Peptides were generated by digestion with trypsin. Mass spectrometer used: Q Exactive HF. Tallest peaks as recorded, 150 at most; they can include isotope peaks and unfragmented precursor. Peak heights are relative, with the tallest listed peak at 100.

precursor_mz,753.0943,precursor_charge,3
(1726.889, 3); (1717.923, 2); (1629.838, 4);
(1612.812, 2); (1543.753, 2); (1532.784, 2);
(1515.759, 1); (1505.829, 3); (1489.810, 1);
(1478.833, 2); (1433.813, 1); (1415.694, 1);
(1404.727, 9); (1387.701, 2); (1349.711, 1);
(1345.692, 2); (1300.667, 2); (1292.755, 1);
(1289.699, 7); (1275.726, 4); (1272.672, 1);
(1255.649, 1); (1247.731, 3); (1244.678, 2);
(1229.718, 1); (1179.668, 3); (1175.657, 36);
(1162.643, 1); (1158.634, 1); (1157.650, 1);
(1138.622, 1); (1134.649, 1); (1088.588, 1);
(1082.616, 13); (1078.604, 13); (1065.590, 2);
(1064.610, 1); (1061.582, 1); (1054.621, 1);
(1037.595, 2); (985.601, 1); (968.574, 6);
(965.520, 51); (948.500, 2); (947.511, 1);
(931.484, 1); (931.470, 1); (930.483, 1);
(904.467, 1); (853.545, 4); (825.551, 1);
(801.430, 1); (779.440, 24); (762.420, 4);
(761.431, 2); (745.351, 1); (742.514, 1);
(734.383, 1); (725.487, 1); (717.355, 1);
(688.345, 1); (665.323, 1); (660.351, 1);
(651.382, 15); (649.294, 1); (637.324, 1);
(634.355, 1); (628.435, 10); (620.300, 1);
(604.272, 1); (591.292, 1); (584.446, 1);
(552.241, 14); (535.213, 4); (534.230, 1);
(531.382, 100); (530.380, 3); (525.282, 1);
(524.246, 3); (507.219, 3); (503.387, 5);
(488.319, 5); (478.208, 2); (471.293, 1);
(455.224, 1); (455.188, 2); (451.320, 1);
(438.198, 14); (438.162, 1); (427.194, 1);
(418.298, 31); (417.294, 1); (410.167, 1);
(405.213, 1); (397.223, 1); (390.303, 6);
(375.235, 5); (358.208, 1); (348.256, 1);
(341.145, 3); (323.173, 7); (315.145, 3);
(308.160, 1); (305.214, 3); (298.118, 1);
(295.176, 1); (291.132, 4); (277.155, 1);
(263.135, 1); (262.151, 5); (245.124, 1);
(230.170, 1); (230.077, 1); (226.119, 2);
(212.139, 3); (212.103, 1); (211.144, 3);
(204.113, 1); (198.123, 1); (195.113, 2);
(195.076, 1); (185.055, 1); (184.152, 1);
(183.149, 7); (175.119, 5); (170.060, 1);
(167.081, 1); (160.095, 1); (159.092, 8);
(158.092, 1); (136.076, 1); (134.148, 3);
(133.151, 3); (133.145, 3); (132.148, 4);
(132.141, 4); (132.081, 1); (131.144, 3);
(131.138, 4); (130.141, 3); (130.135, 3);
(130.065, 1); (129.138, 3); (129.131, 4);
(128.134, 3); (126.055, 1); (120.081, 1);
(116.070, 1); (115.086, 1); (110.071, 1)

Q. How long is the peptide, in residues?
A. 16 residues.

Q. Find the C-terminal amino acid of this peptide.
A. Arginine (R)

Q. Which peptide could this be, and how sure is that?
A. [TMTpro]-LLPPQDNPLWQYLLSR
Estimated confidence: very strong
Competing matches: none

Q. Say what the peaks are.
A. reporter ion at 128.134; reporter ion at 129.131; reporter ion at 129.138; reporter ion at 130.135; reporter ion at 130.141; reporter ion at 131.138; reporter ion at 131.144; reporter ion at 132.141; reporter ion at 132.148; reporter ion at 133.145; reporter ion at 133.151; reporter ion at 134.148; imm. Y at 136.076; y1-NH3 at 158.092; imm. W at 159.092; imm. W M+1 at 160.095; y1 at 175.119; int(LP-CO) at 183.149; int(LP-CO) M+1 at 184.152; int(PP) at 195.113; int(PQ-CO) at 198.123; int(LP) at 211.144; int(NP) at 212.103; int(PQ) at 226.119; int(DN) at 230.077; y2-NH3 at 245.124; y2 at 262.151; int(YL) at 277.155; whole tag at 305.214; int(WQ) at 315.145; int(PPQ) at 323.173; int(PQD) at 341.145; y3-NH3 at 358.208; y3 at 375.235; a1 at 390.303; int(PLW) at 397.223; int(QYL) at 405.213; b1 at 418.298; int(PPQD) at 438.198; int(PQDN) at 455.188; y4-NH3 at 471.293; int(WQY) at 478.208; y4 at 488.319; a2 at 503.387; int(PLWQ) at 525.282; b2 at 531.382; int(PPQDN) at 552.241; int(LWQY) at 591.292; b3 at 628.435; y5-NH3 at 634.355; int(PPQDNP) at 649.294; y5 at 651.382; int(PQDNPL) at 665.323; int(PLWQY) at 688.345; b4 at 725.487; y6-H2O at 761.431; y6-NH3 at 762.420; y6 at 779.440; int(PLWQYL) at 801.430; a5 at 825.551; b5 at 853.545; y7-H2O at 947.511; y7-NH3 at 948.500; y7 at 965.520; b6 at 968.574; a7 at 1054.621; y8-NH3 at 1061.582; b7-H2O at 1064.610; b7-NH3 at 1065.590; y8 at 1078.604; b7 at 1082.616; y9-H2O at 1157.650; y9-NH3 at 1158.634; b8-NH3 at 1162.643; y9 at 1175.657; b8 at 1179.668; y10-NH3 at 1272.672; b9-NH3 at 1275.726; y10 at 1289.699; b9 at 1292.755; y11-NH3 at 1387.701; y11 at 1404.727; b10 at 1478.833; y12-NH3 at 1515.759; y12 at 1532.784; y13-NH3 at 1612.812; y13 at 1629.838; y14 at 1726.889

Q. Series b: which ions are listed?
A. b1, b2, b3, b4, b5, b6, b7, b8, b9 and b10.